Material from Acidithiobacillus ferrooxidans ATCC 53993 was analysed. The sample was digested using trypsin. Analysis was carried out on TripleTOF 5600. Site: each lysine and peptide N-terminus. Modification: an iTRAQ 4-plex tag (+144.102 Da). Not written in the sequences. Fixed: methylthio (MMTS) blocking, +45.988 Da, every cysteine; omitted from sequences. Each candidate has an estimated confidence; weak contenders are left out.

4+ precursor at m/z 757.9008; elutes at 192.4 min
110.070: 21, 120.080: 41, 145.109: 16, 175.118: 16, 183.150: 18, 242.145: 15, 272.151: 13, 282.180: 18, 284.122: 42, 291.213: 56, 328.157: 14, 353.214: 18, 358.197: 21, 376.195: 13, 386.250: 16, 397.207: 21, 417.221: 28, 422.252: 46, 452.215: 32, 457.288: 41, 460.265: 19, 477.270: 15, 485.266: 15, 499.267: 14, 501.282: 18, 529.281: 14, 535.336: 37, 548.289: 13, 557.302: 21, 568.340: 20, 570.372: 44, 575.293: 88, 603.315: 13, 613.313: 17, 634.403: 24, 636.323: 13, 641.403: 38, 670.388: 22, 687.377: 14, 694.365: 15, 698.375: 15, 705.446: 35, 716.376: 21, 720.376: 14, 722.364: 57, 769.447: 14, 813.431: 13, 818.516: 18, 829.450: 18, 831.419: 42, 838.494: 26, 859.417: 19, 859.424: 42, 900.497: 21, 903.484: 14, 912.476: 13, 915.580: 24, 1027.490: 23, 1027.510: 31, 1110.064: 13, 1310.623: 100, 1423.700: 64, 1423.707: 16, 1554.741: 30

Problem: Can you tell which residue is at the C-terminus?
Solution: Residue: lysine (K).

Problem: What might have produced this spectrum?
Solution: MALDFHPAPADLMIFLDAPLAVLMK, 0.99

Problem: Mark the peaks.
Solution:
* 110.070 = H immonium
* 120.080 = F immonium
* 145.109 = cleaved tag
* 282.180 = internal APL
* 284.122 = internal PAD
* 291.213 = y1
* 353.214 = internal APLA
* 397.207 = internal PADL
* 422.252 = y2
* 452.215 = internal PAPAD
* 460.265 = b3
* 535.336 = y3
* 575.293 = b4
* 634.403 = y4
* 694.365 = a5
* 705.446 = y5
* 722.364 = b5
* 818.516 = y6
* 831.419 = a6
* 859.424 = b6
* 915.580 = y7
* 1027.510 = b8
* 1310.623 = b11
* 1423.707 = b12
* 1554.741 = b13

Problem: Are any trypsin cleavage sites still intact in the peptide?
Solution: Missed cleavages: none.

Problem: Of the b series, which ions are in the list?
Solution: b3, b4, b5, b6, b8, b11, b12 and b13.

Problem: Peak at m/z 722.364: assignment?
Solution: m/z 722.364 = b5; the first 5 residues (MALDF), charge 1+.

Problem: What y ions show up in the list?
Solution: y1, y2, y3, y4, y5, y6 and y7.